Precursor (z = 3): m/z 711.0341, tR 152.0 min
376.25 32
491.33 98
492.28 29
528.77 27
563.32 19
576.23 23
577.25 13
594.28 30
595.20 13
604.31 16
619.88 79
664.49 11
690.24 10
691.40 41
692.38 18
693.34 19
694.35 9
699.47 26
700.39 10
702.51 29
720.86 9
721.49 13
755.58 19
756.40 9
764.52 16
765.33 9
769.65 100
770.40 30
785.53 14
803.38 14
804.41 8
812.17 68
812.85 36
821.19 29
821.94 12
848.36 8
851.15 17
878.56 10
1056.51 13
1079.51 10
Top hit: TDITYP[+15.9949]AGFMDVISIDK[+229.1629] - 50%; alternatively TDITYPAGFM[+15.9949]DVISIDK[+229.1629] - 35%
Same sequence; the site is what is uncertain.
Precursor neutral mass: 2130.080 Da
Interpreted peaks, assuming the first:
376.25 32 y(1)
491.33 98 y(2)
492.28 29 y(2) iso1
528.77 27 ?
563.32 19 ?
576.23 23 b(5)-H2O
577.25 13 ?
594.28 30 b(5)
595.20 13 b(5) iso1
604.31 16 y(3)
619.88 79 ?
664.49 11 b(12)++
690.24 10 ?
691.40 41 y(4)
692.38 18 y(4) iso1
693.34 19 ?
694.35 9 ?
699.47 26 ?
700.39 10 ?
702.51 29 ?
720.86 9 b(13)++
721.49 13 ?
755.58 19 b(14)-H2O++
756.40 9 ?
764.52 16 b(14)++
765.33 9 ?
769.65 100 y(12)++
770.40 30 ?
785.53 14 ?
803.38 14 ?
804.41 8 ?
812.17 68 b(15)-H2O++
812.85 36 ?
821.19 29 b(15)++
821.94 12 ?
848.36 8 ?
851.15 17 y(13)++
878.56 10 b(16)++
1056.51 13 ?
1079.51 10 ?

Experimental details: Taxon: Homo sapiens. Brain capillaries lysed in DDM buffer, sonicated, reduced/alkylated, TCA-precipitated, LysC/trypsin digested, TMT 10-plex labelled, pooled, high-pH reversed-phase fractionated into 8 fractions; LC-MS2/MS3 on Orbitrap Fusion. Proteins were proteolysed with trypsin. MS instrument: Orbitrap Fusion | fragmentation: CID. Fragment masses are of low resolution, good to about 0.5 m/z.